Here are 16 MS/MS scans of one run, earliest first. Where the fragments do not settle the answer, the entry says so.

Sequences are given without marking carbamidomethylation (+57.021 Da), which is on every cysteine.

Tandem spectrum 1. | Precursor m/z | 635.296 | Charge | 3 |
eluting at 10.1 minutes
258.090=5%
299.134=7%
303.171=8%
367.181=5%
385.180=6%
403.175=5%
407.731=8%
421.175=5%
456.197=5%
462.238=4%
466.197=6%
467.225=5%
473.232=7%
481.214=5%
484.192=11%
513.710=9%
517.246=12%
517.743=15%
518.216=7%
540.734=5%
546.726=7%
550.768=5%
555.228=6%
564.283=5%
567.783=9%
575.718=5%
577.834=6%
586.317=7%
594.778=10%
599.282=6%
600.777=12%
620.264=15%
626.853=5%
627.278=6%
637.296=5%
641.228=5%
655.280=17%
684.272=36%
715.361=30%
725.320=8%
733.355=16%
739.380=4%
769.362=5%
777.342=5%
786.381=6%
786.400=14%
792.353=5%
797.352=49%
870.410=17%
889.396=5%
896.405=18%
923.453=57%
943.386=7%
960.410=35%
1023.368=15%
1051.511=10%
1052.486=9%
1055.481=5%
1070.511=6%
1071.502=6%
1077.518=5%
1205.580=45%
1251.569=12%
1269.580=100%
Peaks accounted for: no ion series assigned
Best hit: unidentified
Neutral mass: 1902.866 Da

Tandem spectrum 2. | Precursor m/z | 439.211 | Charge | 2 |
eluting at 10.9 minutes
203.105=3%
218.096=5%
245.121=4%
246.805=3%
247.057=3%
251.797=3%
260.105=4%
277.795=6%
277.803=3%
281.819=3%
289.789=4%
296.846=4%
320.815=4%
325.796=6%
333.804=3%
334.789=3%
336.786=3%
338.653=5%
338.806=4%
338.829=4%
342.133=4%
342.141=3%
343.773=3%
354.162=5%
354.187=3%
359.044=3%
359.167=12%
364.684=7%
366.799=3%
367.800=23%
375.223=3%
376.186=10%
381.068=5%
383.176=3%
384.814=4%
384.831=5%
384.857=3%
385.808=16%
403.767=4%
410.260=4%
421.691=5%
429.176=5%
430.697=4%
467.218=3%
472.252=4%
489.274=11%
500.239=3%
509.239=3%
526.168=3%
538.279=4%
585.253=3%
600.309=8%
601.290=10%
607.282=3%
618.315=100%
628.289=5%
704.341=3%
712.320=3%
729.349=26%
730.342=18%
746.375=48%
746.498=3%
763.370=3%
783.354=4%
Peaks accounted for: no ion series assigned
Best hit: not identified
Neutral mass: 876.407 Da

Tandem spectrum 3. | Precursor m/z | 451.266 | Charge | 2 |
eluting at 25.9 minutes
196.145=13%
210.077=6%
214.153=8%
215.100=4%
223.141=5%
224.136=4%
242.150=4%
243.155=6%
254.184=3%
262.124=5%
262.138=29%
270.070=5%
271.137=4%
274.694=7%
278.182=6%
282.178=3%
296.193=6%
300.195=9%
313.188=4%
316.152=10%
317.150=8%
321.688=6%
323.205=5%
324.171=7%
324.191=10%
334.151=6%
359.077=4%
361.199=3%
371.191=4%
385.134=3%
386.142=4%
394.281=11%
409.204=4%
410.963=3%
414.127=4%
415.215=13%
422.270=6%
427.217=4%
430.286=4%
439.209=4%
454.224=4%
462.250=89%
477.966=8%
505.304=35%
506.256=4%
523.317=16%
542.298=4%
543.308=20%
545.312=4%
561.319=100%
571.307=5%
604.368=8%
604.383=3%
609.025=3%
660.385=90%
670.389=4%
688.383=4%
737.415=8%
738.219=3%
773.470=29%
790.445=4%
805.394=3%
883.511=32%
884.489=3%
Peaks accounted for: no ion series assigned
Best hit: no peptide assigned
Neutral mass: 900.517 Da

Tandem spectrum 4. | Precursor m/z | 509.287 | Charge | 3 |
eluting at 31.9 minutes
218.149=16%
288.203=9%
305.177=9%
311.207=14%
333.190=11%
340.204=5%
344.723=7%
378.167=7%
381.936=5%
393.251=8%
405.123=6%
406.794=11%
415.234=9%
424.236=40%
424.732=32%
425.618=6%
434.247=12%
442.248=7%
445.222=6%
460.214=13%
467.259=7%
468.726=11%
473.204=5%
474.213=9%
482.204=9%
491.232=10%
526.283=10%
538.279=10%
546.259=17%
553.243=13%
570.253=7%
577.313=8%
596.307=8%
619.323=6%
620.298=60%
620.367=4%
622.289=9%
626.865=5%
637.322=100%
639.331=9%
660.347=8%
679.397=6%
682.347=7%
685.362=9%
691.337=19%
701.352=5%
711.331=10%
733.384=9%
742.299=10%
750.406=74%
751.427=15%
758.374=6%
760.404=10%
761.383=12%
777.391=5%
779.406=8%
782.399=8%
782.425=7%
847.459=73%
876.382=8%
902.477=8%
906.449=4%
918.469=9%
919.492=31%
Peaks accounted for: no ion series assigned
Best hit: unidentified
Neutral mass: 1524.839 Da

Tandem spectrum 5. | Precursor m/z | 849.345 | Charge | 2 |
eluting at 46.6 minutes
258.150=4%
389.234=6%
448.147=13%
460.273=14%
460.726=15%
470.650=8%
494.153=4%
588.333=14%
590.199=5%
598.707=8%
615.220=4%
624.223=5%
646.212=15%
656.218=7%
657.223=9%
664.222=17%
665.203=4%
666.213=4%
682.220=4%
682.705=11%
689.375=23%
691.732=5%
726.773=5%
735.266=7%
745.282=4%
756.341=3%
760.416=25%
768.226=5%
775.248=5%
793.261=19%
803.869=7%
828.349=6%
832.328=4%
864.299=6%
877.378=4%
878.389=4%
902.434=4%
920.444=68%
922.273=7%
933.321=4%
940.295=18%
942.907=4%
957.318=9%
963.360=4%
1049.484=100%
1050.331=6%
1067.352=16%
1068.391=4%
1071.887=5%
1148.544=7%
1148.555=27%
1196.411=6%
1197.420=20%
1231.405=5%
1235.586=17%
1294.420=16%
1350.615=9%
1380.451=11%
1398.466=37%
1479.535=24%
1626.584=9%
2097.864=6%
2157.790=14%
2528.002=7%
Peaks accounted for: 448.147 b4, 665.203 b6, 756.341 y7-NH3
Best hit: CSEACGIFPDQGSNR
Conf.: 30%
Neutral mass: 1696.675 Da

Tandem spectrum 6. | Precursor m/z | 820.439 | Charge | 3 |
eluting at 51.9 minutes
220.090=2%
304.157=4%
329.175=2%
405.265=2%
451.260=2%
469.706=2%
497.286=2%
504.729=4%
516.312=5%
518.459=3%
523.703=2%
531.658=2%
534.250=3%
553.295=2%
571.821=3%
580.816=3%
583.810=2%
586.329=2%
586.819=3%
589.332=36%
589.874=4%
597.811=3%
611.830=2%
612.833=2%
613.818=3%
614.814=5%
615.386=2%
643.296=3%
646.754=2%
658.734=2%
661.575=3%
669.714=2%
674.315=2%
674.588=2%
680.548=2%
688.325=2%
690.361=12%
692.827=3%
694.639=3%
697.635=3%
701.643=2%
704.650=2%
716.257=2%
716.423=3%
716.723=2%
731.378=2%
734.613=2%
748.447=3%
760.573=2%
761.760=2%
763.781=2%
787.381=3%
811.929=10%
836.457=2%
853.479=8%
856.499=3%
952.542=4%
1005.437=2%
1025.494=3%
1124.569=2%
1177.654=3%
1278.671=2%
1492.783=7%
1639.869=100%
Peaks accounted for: no ion series assigned
Best hit: unidentified
Neutral mass: 2458.295 Da

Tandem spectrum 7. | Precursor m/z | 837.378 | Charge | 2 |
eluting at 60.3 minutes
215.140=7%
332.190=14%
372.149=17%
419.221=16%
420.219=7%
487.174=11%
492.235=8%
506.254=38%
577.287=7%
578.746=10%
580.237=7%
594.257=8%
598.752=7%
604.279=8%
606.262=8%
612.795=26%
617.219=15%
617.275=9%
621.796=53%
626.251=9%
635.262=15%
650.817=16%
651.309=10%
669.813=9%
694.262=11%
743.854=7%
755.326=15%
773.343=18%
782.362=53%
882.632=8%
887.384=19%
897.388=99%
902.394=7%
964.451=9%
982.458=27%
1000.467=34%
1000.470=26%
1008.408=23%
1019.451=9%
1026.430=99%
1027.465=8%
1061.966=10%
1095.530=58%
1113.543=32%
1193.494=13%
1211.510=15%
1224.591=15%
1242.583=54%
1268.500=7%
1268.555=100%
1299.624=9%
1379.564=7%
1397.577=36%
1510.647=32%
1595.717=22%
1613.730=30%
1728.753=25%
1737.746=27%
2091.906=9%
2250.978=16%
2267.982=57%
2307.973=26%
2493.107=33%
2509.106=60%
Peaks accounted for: no ion series assigned
Best hit: unassigned
Neutral mass: 1672.741 Da
Seems to contain ions of: EIETYHNLLEGGQEDFESSGAGK (3+), giving 332.190 y4, 419.221 y5, 506.254 y6, 773.343 b6, 887.384 b7, 1000.470 b8, 1211.510 y12, 1299.624 b11, 1397.577 y14, 2091.906 b18

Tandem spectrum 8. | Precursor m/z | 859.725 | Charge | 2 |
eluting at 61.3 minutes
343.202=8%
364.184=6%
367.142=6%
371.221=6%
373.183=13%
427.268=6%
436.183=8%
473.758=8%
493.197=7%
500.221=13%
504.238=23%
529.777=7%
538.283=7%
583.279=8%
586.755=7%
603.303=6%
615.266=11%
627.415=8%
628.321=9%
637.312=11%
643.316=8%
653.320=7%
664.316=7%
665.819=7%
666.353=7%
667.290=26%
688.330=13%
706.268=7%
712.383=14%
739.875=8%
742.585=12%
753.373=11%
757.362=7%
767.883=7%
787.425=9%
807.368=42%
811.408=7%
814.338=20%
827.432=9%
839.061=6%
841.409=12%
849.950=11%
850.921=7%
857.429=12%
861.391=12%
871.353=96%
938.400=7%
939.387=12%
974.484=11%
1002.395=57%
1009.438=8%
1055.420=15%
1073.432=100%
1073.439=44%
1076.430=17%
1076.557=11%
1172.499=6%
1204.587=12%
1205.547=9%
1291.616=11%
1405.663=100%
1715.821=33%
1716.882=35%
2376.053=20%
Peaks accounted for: no ion series assigned
Best hit: unidentified
Neutral mass: 1717.435 Da

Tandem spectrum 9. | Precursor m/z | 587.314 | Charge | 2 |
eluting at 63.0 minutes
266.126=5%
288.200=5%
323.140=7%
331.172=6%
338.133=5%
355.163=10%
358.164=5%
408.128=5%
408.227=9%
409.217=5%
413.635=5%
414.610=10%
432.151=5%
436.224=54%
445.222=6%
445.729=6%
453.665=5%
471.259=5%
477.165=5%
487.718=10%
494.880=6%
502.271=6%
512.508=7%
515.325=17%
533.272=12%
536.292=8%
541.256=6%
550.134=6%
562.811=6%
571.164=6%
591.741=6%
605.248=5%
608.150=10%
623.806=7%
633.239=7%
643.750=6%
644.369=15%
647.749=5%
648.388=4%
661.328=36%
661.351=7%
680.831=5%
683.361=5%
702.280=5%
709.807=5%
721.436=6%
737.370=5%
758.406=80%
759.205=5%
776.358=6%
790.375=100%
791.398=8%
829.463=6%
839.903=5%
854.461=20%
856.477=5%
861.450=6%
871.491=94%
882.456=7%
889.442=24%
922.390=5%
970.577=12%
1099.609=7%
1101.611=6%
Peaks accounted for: 661.351 y6, 758.406 y7, 854.461 y8-NH3, 871.491 y8
Best hit: SNTLPSDVGRK
Conf.: 25%
Neutral mass: 1172.613 Da

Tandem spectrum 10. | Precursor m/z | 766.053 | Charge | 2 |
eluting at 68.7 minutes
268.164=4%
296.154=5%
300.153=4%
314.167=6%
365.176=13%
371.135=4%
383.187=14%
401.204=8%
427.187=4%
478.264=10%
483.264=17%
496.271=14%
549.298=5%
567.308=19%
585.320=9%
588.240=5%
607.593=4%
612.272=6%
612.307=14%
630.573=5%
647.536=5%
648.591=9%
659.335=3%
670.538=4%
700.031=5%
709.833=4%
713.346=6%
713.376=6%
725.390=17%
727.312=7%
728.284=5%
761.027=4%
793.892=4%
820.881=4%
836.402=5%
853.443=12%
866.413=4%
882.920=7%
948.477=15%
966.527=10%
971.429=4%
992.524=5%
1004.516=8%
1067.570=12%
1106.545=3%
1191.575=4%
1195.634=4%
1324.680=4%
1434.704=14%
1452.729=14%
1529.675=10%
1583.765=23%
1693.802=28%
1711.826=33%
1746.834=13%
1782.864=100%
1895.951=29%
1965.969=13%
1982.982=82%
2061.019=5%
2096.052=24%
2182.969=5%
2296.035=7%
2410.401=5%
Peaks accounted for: no ion series assigned
Best hit: unknown
Neutral mass: 1530.091 Da

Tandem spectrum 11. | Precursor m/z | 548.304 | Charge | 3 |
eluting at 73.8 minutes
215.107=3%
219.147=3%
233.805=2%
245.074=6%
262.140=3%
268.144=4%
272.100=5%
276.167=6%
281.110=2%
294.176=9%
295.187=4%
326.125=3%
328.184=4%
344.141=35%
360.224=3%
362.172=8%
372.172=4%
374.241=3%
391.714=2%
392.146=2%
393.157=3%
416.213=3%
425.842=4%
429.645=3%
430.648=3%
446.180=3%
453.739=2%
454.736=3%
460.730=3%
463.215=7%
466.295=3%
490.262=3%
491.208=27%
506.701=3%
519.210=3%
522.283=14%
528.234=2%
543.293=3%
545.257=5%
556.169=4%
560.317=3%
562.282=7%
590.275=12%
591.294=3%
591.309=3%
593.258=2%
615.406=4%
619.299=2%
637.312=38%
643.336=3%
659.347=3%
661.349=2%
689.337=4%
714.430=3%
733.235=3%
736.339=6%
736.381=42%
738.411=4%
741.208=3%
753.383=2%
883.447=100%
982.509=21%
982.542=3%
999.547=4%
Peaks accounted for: no ion series assigned
Best hit: not identified
Neutral mass: 1641.890 Da

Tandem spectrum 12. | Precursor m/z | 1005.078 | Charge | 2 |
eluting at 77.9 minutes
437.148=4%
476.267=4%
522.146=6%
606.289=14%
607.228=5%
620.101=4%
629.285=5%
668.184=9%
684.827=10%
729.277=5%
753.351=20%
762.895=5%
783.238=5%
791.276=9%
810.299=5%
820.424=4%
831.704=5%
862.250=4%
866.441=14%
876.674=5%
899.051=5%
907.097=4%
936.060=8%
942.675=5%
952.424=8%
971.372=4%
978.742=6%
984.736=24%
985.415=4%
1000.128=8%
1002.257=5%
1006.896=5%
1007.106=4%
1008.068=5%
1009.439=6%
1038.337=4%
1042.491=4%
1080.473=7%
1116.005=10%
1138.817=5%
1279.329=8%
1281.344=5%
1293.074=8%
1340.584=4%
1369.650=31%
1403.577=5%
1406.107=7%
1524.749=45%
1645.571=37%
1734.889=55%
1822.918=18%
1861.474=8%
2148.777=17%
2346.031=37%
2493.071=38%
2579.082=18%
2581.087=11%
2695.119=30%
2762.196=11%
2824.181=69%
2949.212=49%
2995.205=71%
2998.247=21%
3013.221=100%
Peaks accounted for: no ion series assigned
Best hit: unassigned
Neutral mass: 2008.141 Da

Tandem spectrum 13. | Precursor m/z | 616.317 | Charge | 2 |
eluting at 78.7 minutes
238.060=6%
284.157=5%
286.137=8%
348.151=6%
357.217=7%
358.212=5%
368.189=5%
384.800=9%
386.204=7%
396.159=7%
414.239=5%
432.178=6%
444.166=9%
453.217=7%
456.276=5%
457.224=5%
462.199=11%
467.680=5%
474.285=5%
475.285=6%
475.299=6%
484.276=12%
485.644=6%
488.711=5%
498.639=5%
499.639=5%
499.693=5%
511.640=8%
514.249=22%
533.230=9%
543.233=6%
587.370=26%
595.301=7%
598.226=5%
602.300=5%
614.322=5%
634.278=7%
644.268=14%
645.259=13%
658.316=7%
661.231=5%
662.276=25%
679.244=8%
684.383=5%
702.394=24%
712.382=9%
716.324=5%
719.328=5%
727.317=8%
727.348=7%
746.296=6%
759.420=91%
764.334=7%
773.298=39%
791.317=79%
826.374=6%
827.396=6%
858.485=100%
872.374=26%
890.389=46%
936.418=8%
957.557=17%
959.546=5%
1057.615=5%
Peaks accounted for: no ion series assigned
Best hit: none found
Neutral mass: 1230.619 Da

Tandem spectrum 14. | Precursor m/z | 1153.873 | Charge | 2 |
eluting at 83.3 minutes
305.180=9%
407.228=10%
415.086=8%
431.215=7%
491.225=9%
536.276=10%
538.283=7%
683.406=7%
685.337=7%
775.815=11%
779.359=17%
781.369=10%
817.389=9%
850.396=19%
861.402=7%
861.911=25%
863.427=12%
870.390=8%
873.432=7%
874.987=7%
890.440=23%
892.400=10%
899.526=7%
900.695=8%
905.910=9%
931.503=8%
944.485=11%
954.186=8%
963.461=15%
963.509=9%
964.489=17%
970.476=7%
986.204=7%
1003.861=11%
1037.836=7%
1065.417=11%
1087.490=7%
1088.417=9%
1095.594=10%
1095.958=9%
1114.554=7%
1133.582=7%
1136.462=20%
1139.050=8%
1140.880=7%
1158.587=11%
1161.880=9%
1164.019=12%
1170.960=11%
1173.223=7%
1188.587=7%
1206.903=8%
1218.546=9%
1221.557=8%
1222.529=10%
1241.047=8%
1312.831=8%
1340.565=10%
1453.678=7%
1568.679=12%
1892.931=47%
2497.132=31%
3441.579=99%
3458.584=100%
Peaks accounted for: no ion series assigned
Best hit: unknown
Neutral mass: 2305.731 Da

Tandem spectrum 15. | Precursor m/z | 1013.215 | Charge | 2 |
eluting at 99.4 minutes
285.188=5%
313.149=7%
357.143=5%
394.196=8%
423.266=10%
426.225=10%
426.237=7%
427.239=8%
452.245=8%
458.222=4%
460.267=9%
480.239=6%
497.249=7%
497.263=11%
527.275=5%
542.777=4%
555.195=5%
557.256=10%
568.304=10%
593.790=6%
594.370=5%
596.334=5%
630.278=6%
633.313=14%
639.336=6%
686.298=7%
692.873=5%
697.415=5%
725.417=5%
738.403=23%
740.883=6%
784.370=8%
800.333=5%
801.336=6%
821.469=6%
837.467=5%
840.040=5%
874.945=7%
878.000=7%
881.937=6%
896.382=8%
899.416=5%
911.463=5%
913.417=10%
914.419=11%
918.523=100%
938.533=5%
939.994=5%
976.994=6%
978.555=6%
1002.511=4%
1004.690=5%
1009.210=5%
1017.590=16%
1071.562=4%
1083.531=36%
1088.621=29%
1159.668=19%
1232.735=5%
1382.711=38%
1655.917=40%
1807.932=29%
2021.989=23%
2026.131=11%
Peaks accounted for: no ion series assigned
Best hit: no peptide assigned
Neutral mass: 2024.415 Da

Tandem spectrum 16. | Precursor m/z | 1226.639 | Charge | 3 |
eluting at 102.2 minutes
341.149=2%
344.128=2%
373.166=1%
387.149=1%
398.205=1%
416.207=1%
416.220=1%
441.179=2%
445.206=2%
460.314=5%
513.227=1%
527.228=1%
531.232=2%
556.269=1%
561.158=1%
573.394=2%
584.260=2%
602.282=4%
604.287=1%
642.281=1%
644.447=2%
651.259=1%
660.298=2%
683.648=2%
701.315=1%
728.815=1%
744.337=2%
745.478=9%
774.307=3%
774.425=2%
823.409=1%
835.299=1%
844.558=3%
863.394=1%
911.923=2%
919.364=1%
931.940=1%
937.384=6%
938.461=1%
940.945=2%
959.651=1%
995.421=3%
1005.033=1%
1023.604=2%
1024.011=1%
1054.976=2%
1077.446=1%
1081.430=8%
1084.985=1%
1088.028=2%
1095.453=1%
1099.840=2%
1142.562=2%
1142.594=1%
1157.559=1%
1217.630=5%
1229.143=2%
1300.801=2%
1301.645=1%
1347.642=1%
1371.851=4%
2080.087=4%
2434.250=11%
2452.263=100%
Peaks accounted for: no ion series assigned
Best hit: none found
Neutral mass: 3676.895 Da

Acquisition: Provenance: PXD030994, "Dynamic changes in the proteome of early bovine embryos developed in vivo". This sample is of Bos taurus origin. Experimental condition: strain: Holstein (donor dams); material: pooled embryos; setting: developed in vivo; time: blastocyst. Peptides were produced with trypsin as the protease. Tandem mass spectra were obtained on timsTOF Pro.